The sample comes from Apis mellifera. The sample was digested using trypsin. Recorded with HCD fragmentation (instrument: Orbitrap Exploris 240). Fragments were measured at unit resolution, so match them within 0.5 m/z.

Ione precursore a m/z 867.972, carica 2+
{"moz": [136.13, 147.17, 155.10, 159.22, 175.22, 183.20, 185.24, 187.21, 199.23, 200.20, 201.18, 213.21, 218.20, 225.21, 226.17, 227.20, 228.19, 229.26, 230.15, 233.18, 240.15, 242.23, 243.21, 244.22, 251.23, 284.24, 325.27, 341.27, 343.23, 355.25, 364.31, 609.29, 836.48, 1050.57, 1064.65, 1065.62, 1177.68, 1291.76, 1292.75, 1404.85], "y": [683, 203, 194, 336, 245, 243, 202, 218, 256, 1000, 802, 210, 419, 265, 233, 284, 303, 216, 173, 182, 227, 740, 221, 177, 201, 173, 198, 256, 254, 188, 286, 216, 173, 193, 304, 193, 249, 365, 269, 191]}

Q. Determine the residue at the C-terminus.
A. Alanine, written A.

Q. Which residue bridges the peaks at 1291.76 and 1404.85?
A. For a gap of 113.09, the match is leucine or isoleucine (L/I), with residue mass 113.08.

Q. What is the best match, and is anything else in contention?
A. LQTIIDHNEINLIQA [99%]

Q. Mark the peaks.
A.
y2	218.20
b2	242.23
b3	343.23
b9	1064.65
b10	1177.68
b11	1291.76
b12	1404.85
y2-H2O	200.20
b2-NH3	225.21
b3-H2O	325.27
b9 M+1	1065.62
b11 M+1	1292.75

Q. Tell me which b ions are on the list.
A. b2, b3, b9, b10, b11 and b12.